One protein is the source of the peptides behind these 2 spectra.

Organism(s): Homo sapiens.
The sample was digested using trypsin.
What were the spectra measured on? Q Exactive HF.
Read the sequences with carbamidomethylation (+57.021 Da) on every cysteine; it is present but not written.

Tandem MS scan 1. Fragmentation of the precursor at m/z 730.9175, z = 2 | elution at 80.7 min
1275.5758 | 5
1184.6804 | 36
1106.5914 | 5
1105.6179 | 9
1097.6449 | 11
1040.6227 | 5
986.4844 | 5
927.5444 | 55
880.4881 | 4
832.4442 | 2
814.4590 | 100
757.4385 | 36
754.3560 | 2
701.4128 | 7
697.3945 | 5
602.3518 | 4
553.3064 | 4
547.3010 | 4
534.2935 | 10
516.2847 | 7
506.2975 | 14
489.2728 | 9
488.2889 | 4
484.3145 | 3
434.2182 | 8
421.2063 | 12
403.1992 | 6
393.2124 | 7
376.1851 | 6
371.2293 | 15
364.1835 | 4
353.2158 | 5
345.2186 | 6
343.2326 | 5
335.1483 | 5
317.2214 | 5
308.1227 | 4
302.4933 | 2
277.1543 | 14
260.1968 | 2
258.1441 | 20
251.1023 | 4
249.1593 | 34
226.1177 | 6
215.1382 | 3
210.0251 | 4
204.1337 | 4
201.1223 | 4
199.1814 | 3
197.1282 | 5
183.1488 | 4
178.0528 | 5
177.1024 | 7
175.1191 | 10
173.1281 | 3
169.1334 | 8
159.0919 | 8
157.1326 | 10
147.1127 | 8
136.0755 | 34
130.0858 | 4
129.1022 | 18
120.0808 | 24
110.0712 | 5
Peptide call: LYSGLIGPLIVCR
Match confidence: confident
Next best: none
What each peak is: Y immonium at 136.0755, y1 at 175.1191, a2 at 249.1593, internal YS at 251.1023, internal SGL at 258.1441, b2 at 277.1543, internal YSG at 308.1227, y2 at 335.1483, b3 at 364.1835, internal SGLI at 371.2293, a4 at 393.2124, b4-H2O at 403.1992, b4 at 421.2063, y3 at 434.2182, a5 at 506.2975, b5-H2O at 516.2847, b5 at 534.2935, y4 at 547.3010, y6 at 757.4385, y7 at 814.4590, y8 at 927.5444, y9 at 1040.6227, y10 at 1097.6449, y11 at 1184.6804

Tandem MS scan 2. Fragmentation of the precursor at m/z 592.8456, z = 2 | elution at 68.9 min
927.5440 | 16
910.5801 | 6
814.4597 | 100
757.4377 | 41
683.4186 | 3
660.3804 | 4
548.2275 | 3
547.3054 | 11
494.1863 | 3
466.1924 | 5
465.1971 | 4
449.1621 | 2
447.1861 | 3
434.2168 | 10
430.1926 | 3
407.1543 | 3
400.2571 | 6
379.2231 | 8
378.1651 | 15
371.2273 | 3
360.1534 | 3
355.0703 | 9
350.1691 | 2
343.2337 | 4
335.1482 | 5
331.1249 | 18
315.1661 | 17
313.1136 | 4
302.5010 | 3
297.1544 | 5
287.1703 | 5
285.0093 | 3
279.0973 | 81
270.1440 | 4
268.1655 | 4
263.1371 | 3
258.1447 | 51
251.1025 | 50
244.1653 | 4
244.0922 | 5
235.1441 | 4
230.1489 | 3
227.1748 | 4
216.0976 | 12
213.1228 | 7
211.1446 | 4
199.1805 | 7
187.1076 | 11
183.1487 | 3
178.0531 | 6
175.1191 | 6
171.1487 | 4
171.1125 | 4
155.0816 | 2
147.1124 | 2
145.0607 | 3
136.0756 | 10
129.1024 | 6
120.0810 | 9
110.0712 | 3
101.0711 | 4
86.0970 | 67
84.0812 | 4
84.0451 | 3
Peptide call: SGLIGPLIVCR
Match confidence: confident
Next best: none
What each peak is: L/I immonium at 86.0970, b2 at 145.0607, internal GP at 155.0816, internal GL at 171.1125, y1 at 175.1191, internal PL-CO at 183.1487, internal LI-CO at 199.1805, internal PL at 211.1446, internal LI at 227.1748, a3 at 230.1489, b3 at 258.1447, internal IGP at 268.1655, y2 at 335.1482, a4 at 343.2337, b4 at 371.2273, y6++ at 379.2231, y3 at 434.2168, y4 at 547.3054, y5 at 660.3804, y6 at 757.4377, y7 at 814.4597, y8 at 927.5440

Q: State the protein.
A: Ceruloplasmin (CP, P00450).

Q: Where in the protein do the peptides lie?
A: LYSGLIGPLIVCR (889-901), SGLIGPLIVCR (891-901).

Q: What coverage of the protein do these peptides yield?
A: 1% of the sequence (13 out of 1065 residues).